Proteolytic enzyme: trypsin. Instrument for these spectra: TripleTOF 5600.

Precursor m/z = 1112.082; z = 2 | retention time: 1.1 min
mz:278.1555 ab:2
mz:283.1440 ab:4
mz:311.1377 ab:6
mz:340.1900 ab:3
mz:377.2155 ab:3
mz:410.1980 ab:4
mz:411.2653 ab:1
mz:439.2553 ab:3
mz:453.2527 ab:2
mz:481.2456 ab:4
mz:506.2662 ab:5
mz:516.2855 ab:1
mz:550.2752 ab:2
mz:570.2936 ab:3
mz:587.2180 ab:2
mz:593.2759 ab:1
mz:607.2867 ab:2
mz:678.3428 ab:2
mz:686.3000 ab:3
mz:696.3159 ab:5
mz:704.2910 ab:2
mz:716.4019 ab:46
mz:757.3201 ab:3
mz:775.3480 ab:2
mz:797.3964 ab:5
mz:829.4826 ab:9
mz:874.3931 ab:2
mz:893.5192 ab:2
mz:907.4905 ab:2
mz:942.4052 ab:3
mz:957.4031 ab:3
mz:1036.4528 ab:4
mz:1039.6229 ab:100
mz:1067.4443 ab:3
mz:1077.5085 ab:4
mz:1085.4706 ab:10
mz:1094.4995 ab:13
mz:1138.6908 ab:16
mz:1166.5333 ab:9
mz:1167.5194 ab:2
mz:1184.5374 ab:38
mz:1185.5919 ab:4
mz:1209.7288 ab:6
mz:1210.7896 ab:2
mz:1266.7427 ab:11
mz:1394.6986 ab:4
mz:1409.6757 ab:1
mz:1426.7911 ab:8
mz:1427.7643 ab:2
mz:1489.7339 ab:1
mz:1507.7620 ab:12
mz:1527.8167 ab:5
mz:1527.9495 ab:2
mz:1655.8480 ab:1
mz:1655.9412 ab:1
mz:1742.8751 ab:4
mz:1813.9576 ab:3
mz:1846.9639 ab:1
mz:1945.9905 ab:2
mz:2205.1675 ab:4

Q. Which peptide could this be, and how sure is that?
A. FYVASQTC(cam)GAVPLLPIEVMK
Estimated confidence: 0.99

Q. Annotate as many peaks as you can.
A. 278.1555: y2; 283.1440: a2; 311.1377: b2; 340.1900: int(PIE); 377.2155: y3; 439.2553: int(PIEV); 453.2527: a4; 481.2456: b4; 506.2662: y4; 550.2752: b5-H2O; 570.2936: int(PIEVM); 716.4019: y6; 797.3964: b7; 829.4826: y7; 907.4905: y17^2+; 957.4031: b8; 1039.6229: y9; 1067.4443: b10-H2O; 1085.4706: b10; 1138.6908: y10; 1166.5333: b11-H2O; 1167.5194: b11-NH3; 1184.5374: b11; 1209.7288: y11; 1266.7427: y12; 1394.6986: b13; 1426.7911: y13; 1489.7339: b14-H2O; 1507.7620: b14; 1527.8167: y14; 1813.9576: y17; 1846.9639: b17; 1945.9905: b18

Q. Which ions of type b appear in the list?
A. b2, b4, b7, b8, b10, b11, b13, b14, b17 and b18.